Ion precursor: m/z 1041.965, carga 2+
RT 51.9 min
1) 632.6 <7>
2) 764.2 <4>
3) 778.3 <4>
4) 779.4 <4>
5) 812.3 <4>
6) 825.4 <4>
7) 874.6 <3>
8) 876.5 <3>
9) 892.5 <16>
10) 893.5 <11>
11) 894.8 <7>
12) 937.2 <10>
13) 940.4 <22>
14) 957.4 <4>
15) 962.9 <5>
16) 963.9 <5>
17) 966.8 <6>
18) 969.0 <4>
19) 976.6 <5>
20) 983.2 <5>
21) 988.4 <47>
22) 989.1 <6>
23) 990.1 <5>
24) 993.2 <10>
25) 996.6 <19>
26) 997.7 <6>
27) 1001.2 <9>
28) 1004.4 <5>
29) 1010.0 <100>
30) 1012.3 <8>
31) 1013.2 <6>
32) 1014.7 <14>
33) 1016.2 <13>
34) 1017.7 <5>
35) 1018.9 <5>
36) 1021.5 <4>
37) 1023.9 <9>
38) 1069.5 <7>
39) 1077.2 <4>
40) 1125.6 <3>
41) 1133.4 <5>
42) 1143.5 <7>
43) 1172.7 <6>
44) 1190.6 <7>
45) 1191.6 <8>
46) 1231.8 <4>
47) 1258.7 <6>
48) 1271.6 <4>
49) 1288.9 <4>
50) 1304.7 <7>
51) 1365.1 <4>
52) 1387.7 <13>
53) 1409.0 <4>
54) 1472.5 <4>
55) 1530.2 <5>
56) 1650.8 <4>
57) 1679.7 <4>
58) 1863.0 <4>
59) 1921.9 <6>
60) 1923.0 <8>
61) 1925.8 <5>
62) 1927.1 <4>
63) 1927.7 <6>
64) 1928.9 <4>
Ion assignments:
| m/z | ion |
|---|---|
| 1014.7 | y5 |
| 1143.5 | y6 |
| 1258.7 | y7 |
| 1387.7 | y8 |
| 825.4 | b4 |
| 940.4 | b5 |
| 1069.5 | b6 |
| 1472.5 | b9 |
| 996.6 | y5-H2O |
| 1125.6 | y6-H2O |
| 997.7 | y5-H2O 13C |
Rank 1: [TMTpro]-M[Oxidation]EDEDEQGW[Dioxidation]C[Carbamidomethyl]K[TMTpro] (40%) or another sequence or form (60%)

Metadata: Sample species: Homo sapiens. Conditions of this sample: strain: HEK293T; material: cell lysate, soluble fraction after heating; treatment: thermal gradient 42-62 °C (PISA); fraction: 3. Cleavage enzyme: trypsin. Instrument and fragmentation method: Orbitrap Eclipse, CID. Fragment m/z values are accurate only to about 0.5.